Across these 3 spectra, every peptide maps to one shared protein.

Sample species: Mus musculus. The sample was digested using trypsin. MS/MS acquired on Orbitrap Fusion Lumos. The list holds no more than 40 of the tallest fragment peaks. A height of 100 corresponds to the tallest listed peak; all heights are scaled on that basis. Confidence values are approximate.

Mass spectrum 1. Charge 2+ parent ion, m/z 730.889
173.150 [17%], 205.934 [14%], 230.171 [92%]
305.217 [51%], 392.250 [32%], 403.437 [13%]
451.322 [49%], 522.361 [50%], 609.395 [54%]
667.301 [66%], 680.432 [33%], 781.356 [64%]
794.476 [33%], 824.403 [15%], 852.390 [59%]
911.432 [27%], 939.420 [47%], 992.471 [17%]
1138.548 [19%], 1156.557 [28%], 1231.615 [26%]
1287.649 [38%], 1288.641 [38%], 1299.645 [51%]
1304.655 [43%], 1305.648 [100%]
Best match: (tmtpro)-SC(cam)DNASAK(tmtpro)
ID confidence: 0.99
Matched peaks:
781.356 → b4
852.390 → b5
609.395 → y3
305.217 → tag ion
522.361 → y2
451.322 → y1
939.420 → b6
680.432 → y4
794.476 → y5
392.250 → b1
911.432 → a6

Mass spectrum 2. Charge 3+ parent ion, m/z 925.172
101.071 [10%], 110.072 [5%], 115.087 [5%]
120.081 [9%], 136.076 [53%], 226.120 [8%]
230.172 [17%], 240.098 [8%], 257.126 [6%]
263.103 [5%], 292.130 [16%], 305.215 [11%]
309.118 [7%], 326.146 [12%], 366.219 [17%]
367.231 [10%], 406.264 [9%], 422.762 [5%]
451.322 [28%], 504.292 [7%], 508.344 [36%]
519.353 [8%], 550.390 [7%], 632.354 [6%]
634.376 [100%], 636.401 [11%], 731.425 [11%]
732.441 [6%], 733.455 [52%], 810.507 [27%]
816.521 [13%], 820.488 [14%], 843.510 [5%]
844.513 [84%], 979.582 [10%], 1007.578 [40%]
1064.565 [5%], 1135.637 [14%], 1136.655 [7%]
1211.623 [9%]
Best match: (tmtpro)-TLDPLYQQSLVFDESPQGK(tmtpro)
ID confidence: 0.99
Matched peaks:
634.376 → b3
844.513 → b5
136.076 → imm. Y
733.455 → y4
1007.578 → b6
508.344 → y2
451.322 → y1
292.130 → internal-YQ
820.488 → y5
1135.637 → b7
816.521 → a5
731.425 → b4
636.401 → y3
305.215 → tag ion
979.582 → a6
367.231 → y4 2+
101.071 → imm. Q
120.081 → imm. F
1211.623 → y8
406.264 → b1
519.353 → b2
226.120 → internal-PQ
257.126 → internal-QQ
1064.565 → y7
263.103 → internal-FD

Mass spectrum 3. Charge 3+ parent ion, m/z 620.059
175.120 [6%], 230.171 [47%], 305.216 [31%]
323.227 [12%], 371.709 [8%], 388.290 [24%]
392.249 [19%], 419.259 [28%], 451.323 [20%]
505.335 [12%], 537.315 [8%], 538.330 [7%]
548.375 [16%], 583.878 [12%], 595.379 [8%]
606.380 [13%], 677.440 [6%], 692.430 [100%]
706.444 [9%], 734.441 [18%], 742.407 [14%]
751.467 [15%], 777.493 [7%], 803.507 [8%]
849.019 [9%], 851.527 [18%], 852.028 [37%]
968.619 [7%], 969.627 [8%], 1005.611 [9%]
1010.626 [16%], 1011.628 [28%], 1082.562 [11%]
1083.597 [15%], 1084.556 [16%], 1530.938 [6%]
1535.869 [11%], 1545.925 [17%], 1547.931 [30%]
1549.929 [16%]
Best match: (tmtpro)-SLTQK(tmtpro)PGSK(tmtpro)
ID confidence: 0.99
Matched peaks:
692.430 → y4
305.216 → tag ion
451.323 → y1
392.249 → b1
734.441 → b4
606.380 → b3
505.335 → b2
583.878 → b5 2+
706.444 → a4
595.379 → y3

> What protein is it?
Regulating synaptic membrane exocytosis protein 1 (Rims1, Q99NE5).

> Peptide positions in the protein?
SCDNASAK (1102-1109), SLTQKPGSK (1333-1341), TLDPLYQQSLVFDESPQGK (1370-1388).

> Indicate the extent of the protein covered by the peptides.
In residues: 36 of 1463, or 2%.